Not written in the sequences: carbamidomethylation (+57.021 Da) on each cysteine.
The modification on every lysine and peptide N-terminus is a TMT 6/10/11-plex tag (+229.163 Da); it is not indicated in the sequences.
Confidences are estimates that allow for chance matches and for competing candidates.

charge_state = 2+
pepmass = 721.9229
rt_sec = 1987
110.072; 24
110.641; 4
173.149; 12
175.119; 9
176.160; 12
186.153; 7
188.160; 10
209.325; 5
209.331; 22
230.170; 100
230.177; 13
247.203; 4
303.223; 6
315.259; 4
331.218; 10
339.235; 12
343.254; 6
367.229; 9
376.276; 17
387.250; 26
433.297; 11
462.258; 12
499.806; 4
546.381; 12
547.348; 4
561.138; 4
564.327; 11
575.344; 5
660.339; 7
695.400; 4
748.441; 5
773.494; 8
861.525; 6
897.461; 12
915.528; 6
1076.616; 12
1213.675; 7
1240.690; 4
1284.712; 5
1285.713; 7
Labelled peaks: 376.276 = y(1)+, 433.297 = y(2)+, 546.381 = y(3)+, 748.441 = y(5)+, 861.525 = y(6)+, 1076.616 = y(9)+, 367.229 = b(1)+, 695.400 = b(5)+, 897.461 = b(7)+, 339.235 = a(1)+, 110.072 = imm H, 230.170 = tag ion
Best candidate: HGGTLSDLGK
Est. probability: 99%
PTMs: only the fixed ones | Intensity explained: 49% | Backbone bonds with an ion: 6 of 9 | From protein: Vacuolar ATPase assembly protein VMA12 (VMA12, Q8N511) | Location: 129-138 | Precursor neutral mass: 1441.831 Da

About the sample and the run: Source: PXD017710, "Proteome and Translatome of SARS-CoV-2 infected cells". The analysed material came from Homo sapiens. Experimental condition: run type: fraction series; material: cells; fraction: 7. Protein cleavage by trypsin. Fragmentation was carried out by HCD, with Q Exactive HF as the instrument.